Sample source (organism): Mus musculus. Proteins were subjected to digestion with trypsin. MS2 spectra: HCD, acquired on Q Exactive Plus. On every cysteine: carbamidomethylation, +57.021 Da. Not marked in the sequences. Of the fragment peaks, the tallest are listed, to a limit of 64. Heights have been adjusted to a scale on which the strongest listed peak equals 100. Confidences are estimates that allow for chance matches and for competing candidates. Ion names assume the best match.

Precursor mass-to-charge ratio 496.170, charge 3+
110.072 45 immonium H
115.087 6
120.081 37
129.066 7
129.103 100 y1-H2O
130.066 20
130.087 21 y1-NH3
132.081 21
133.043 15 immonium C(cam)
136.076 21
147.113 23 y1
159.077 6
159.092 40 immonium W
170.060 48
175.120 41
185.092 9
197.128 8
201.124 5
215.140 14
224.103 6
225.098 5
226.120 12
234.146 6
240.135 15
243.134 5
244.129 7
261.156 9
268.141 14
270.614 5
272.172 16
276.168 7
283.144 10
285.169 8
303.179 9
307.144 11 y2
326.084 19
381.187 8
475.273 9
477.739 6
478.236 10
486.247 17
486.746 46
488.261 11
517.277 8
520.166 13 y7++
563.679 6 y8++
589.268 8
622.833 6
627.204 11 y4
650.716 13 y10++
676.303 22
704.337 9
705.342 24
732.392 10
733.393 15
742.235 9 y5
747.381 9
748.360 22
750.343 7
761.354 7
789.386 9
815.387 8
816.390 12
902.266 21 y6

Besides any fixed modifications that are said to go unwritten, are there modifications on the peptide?
No.

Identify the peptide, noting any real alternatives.
WSSSHCDCCCK
Match confidence: very high
Close rivals: none

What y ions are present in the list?
y1, y2, y4, y5, y6, y7, y8 and y10.

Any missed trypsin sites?
Count: 0.